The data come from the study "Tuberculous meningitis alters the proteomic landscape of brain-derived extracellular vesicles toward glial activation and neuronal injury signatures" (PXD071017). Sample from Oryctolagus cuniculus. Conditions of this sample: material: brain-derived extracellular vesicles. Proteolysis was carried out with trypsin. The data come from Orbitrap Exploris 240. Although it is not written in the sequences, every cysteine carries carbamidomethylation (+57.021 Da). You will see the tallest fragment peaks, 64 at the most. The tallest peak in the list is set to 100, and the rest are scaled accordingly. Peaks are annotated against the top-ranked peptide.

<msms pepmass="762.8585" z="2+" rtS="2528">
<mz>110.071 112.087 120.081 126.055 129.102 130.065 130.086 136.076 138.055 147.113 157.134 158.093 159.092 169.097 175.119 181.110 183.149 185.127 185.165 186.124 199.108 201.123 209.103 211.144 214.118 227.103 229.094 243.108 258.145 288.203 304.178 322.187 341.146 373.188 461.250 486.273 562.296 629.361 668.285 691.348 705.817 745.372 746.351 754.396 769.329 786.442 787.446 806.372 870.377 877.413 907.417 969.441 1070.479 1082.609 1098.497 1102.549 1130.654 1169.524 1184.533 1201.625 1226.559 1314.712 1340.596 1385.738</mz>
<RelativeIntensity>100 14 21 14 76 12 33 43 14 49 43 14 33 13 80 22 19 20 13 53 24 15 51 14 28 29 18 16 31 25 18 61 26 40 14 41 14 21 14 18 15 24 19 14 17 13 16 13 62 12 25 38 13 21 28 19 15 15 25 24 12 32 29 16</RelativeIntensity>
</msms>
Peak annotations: 112.087 [immonium R-NH3]; 120.081 [immonium F]; 157.134 [a2]; 158.093 [y1-NH3]; 175.119 [y1]; 185.127 [b2]; 243.108 [internal-GGGA]; 304.178 [y2-H2O]; 322.187 [y2]; 668.285 [y5]; 769.329 [y6]; 870.377 [y7]; 969.441 [y8]; 1070.479 [b12-H2O]; 1098.497 [y9]; 1169.524 [y10]; 1226.559 [y11]; 1340.596 [y13]
Likeliest peptide: ALGGGAEVTTACDFR, 0.99
Chemical formula: C63H101N19O23S | Theoretical neutral mass: 1523.7038 Da | Mass error: -0.9 ppm | Matched intensity: 30% | Bonds covered: 10 of 14 | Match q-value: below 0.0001 | Residues whose order the peaks leave open: A1-L2, A11-D13